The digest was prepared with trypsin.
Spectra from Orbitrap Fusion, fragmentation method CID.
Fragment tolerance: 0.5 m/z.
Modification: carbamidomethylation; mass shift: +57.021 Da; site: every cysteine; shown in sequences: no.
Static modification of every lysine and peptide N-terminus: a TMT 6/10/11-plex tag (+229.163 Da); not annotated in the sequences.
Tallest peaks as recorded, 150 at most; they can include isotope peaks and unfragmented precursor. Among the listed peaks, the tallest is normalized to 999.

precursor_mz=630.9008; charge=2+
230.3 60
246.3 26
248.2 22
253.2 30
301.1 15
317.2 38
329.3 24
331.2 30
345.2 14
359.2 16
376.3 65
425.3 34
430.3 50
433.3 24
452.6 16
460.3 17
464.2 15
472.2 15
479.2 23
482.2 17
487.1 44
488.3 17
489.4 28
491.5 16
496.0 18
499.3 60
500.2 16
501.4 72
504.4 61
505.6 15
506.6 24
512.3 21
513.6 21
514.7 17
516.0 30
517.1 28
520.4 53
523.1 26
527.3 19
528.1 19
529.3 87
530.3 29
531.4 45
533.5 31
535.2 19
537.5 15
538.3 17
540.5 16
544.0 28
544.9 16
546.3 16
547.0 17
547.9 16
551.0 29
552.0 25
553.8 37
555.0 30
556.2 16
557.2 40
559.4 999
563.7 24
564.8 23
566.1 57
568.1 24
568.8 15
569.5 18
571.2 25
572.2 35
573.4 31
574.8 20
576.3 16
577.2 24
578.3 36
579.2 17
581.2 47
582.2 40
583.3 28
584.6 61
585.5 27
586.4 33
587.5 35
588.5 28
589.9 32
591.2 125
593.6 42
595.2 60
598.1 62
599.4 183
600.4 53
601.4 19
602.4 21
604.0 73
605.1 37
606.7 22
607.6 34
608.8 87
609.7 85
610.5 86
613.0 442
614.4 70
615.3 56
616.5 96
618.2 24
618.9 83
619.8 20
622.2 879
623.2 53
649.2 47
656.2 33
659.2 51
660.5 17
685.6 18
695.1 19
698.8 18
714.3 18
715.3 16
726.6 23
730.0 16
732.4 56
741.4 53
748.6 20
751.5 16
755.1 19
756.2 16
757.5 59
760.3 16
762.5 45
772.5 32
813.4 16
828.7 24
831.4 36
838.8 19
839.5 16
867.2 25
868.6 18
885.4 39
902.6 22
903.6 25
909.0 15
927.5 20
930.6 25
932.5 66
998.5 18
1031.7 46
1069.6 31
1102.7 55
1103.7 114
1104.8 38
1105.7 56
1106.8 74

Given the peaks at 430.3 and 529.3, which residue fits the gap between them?
The gap comes to 99.0. The residue that fits is valine (V), residue mass 99.1.

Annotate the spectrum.
y1 +K	376.3
y2 +G	433.3
y3 +A	504.4
y5 +VE	732.4
y7 +VV	930.6
b1 +T	331.2
b2 +V	430.3
b3 +V	529.3
b5 +VE	757.5
b6 +A	828.7
b7 +G	885.4
y4-NH3	616.5
b4-H2O	610.5
a3	501.4
precursor-H2O++	622.2
y3 13C	505.6
b3 13C	530.3

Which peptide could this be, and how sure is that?
1) TVVVEAGK (firm, 99%)